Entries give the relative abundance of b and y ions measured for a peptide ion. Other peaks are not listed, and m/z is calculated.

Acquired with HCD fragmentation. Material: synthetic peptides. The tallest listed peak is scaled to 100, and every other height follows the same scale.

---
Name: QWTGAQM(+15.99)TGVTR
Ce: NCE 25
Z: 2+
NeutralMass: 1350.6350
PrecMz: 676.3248
peaks:
  175.12: 8.8  # y1
  276.17: 27.5  # y2
  315.15: 37.5  # b2
  375.24: 5.0  # y3
  404.70: 8.8  # y7^2
  416.19: 13.7  # b3
  432.26: 21.3  # y4
  440.22: 5.0  # y8^2
  468.73: 12.5  # y9^2
  519.26: 56.2  # y10^2
  533.30: 28.8  # y5
  544.25: 6.2  # b5
  612.30: 12.5  # y11^2
  680.34: 41.3  # y6
  808.40: 58.7  # y7
  879.44: 20.0  # y8
  936.46: 68.8  # y9
  1037.50: 100.0  # y10
  1223.58: 2.5  # y11

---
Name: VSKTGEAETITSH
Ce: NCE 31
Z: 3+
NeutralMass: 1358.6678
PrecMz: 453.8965
peaks:
  156.08: 87.0  # y1
  187.11: 15.0  # b2
  243.11: 53.0  # y2
  279.65: 5.0  # y5^2
  344.16: 100.0  # y3
  457.24: 37.0  # y4
  558.29: 72.0  # y5
  559.29: 18.0  # b11^2
  587.29: 8.0  # y11^2
  602.31: 13.0  # b6
  630.81: 44.0  # y12^2
  673.35: 19.0  # b7
  687.33: 12.0  # y6
  802.39: 13.0  # b8
  944.43: 10.0  # y9
  1045.48: 12.0  # y10

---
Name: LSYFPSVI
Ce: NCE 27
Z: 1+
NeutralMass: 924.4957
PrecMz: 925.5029
peaks:
  231.17: 9.0  # y2
  318.20: 4.0  # y3
  364.19: 14.0  # b3
  415.26: 100.0  # y4
  511.26: 6.0  # b4
  562.32: 18.0  # y5
  608.31: 3.0  # b5
  695.34: 3.0  # b6

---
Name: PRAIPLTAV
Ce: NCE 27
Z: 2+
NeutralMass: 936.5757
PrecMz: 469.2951
peaks:
  118.09: 32.0  # y1
  189.12: 67.0  # y2
  268.17: 26.0  # b5^2
  290.17: 12.0  # y3
  324.71: 8.0  # b6^2
  375.24: 57.0  # b7^2
  410.76: 23.0  # b8^2
  438.28: 51.0  # b4
  500.31: 16.0  # y5
  535.34: 4.0  # b5
  648.42: 80.0  # b6
  749.47: 100.0  # b7
  820.50: 60.0  # b8

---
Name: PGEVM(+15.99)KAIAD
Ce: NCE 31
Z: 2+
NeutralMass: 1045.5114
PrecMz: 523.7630
peaks:
  134.04: 31.6  # y1
  155.08: 54.0  # b2
  205.08: 92.1  # y2
  284.12: 72.4  # b3
  318.17: 11.8  # y3
  329.67: 6.6  # b6^2
  365.18: 100.0  # b7^2
  383.19: 36.8  # b4
  421.73: 46.0  # b8^2
  457.24: 18.4  # b9^2
  517.30: 15.8  # y5
  530.23: 27.6  # b5
  658.32: 35.5  # b6
  664.33: 21.1  # y6
  729.36: 61.9  # b7
  763.40: 15.8  # y7
  842.44: 42.1  # b8
  892.44: 9.2  # y8
  913.48: 5.3  # b9
  949.47: 42.1  # y9

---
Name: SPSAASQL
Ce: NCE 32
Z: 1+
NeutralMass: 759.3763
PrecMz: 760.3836
peaks:
  185.09: 33.0  # b2
  260.16: 13.0  # y2
  272.12: 23.0  # b3
  343.16: 61.0  # b4
  347.19: 13.0  # y3
  414.20: 100.0  # b5
  418.23: 6.0  # y4
  501.23: 28.0  # b6
  629.29: 14.0  # b7
  673.35: 10.0  # y7

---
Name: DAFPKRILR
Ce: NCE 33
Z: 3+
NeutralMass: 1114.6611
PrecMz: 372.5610
peaks:
  175.12: 13.0  # y1
  187.07: 6.0  # b2
  279.20: 2.0  # y4^2
  288.20: 2.0  # y2
  343.25: 5.0  # y5^2
  391.77: 100.0  # y6^2
  401.29: 4.0  # y3
  465.31: 49.0  # y7^2
  500.82: 10.0  # y8^2